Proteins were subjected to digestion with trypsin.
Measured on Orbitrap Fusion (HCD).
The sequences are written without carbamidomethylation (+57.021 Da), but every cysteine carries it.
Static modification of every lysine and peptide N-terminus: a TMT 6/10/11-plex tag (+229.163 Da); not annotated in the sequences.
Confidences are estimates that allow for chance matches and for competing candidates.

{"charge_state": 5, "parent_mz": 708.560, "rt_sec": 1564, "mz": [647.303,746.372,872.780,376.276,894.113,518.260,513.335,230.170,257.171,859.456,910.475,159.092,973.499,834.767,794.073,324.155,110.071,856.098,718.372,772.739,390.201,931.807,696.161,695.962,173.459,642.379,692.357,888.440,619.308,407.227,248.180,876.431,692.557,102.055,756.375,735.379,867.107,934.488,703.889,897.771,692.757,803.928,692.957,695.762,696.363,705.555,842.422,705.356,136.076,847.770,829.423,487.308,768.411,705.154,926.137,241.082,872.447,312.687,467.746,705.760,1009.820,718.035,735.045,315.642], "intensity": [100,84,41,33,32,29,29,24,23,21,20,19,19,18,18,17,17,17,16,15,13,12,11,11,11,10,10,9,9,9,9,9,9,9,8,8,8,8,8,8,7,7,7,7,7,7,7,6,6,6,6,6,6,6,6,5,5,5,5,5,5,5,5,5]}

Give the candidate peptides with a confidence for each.
CQEVINWLDRNQM[Oxidation]AEKDEYEHK, 0.99

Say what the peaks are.
102.055 -> E immonium, 110.071 -> H immonium, 136.076 -> Y immonium, 159.092 -> W immonium, 230.170 -> cleaved tag, 257.171 -> y2^2+, 312.687 -> y3-H2O^2+, 376.276 -> y1, 390.201 -> b1, 467.746 -> y5^2+, 487.308 -> EK internal, 513.335 -> y2, 518.260 -> b2, 619.308 -> a3, 642.379 -> y3, 647.303 -> b3, 695.762 -> parent-CH4SO^5+, 695.962 -> parent-CH4SO^5+ isotope, 696.161 -> parent-CH4SO^5+ 2nd isotope, 696.363 -> parent-CH4SO^5+ 3rd isotope, 703.889 -> y7^2+, 705.154 -> parent-NH3^5+, 705.356 -> parent-NH3^5+ isotope, 705.555 -> parent-NH3^5+ 2nd isotope, 705.760 -> parent-NH3^5+ 3rd isotope, 718.035 -> y13^3+, 718.372 -> a4, 746.372 -> b4, 756.375 -> y14^3+, 768.411 -> y8^2+, 794.073 -> y15^3+, 803.928 -> y9^2+, 829.423 -> b11^2+, 842.422 -> b5-NH3, 856.098 -> y16^3+, 859.456 -> b5, 894.113 -> y17^3+, 931.807 -> y18^3+, 934.488 -> y5, 973.499 -> b6